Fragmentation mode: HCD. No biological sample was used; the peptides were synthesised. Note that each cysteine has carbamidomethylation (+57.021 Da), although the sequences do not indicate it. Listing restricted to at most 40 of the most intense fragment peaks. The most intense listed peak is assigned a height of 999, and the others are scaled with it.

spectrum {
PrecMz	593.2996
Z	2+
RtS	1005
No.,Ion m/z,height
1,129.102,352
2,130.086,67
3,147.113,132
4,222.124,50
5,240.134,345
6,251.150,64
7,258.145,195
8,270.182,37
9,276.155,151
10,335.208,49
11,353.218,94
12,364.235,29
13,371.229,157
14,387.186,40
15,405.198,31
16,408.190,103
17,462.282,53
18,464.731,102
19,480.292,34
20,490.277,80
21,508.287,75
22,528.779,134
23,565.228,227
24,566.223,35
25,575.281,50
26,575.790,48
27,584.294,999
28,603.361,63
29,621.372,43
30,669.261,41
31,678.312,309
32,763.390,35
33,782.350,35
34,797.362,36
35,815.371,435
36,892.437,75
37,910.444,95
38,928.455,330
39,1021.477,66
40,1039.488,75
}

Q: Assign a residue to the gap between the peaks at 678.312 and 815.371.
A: The gap equals 137.059 and corresponds to histidine (H), which has a residue mass of 137.059.

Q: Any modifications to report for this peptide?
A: Modifications to report: none.

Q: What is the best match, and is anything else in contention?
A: EKLHLCEEK
Confidence in the match: secure, 99%

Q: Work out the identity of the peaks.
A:
m/z 129.102: y1-H2O
m/z 130.086: y1-NH3
m/z 147.113: y1
m/z 240.134: b2-H2O
m/z 251.150: int. LH
m/z 258.145: b2
m/z 276.155: y2
m/z 353.218: b3-H2O
m/z 364.235: int. LHL
m/z 371.229: b3
m/z 387.186: y3-H2O
m/z 405.198: y3
m/z 408.190: y6^2+
m/z 464.731: y7^2+
m/z 480.292: a4
m/z 490.277: b4-H2O
m/z 508.287: b4
m/z 528.779: y8^2+
m/z 565.228: y4
m/z 584.294: parent-H2O^2+
m/z 603.361: b5-H2O
m/z 621.372: b5
m/z 678.312: y5
m/z 763.390: b6-H2O
m/z 797.362: y6-H2O
m/z 815.371: y6
m/z 892.437: b7-H2O
m/z 910.444: b7
m/z 928.455: y7
m/z 1021.477: b8-H2O
m/z 1039.488: b8

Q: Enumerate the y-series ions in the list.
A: y1, y2, y3, y4, y5, y6, y7 and y8.

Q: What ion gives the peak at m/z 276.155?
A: Ion y2 is the peak at m/z 276.155: the last 2 residues (EK), charge 1+.

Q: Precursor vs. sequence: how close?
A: Calculated m/z 593.3003 implies an error of -1.1 ppm.